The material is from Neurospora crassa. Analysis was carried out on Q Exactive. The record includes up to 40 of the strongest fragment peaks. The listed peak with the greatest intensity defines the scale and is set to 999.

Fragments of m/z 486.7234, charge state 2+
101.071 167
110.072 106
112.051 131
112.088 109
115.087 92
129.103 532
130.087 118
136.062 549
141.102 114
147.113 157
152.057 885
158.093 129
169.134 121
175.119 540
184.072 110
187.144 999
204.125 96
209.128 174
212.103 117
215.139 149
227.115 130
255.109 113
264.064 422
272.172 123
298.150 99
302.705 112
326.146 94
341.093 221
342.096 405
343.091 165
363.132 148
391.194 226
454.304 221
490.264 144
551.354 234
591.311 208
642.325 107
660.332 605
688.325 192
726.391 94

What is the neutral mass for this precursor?
That works out to 971.432 Da: (m/z − 1.00728) × 2.

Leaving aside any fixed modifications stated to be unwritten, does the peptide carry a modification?
Modified: yes (phosphorylation on S3).

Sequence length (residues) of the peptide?
It has 8 residues.

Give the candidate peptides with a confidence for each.
TLS(+79.97)TVSER (confidence 95%)

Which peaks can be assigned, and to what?
112.088 = imm. R-NH3; 158.093 = y1-NH3; 175.119 = y1; 187.144 = a2; 215.139 = b2; 391.194 = y3; 490.264 = y4; 591.311 = y5; 660.332 = y6-H3PO4

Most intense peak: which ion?
The peak at m/z 187.144 belongs to a2, i.e. the first 2 residues (TL), charge 1+, minus CO.

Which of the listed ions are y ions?
y1, y3, y4 and y5.

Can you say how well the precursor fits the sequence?
From the calculated m/z, 486.7235, an error of -0.3 ppm follows.